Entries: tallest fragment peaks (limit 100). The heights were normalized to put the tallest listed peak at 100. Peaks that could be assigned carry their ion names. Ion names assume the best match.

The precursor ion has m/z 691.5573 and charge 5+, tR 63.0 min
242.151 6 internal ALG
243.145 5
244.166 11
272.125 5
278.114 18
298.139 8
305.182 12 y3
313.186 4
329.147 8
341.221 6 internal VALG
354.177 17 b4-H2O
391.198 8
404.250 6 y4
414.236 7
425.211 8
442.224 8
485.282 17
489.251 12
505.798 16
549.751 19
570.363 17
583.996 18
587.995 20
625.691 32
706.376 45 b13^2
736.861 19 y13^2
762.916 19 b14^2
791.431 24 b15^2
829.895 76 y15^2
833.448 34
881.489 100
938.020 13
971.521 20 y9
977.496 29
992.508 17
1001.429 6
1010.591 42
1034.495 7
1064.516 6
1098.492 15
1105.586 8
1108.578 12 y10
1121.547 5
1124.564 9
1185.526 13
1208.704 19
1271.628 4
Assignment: GLSNRFQVTHTVALGTIGESNYHFGVTYVGTK (90%)
Chemical formula: C155H237N43O47
Theoretical neutral mass: 3452.7477 Da
Cleavages seen: 9 of 31
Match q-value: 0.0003
Source protein: Mitochondrial import receptor subunit TOM40 homolog (Tomm40, Q9QYA2)
Protein's organism: Mus musculus

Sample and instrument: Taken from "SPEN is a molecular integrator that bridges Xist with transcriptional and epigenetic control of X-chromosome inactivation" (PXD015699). This one is from Mus musculus. Experimental condition: material: nuclear extract; extract: GFP-trap immunoprecipitate. Protease for the digest: trypsin. MS/MS on Q Exactive HF-X, fragmentation by HCD.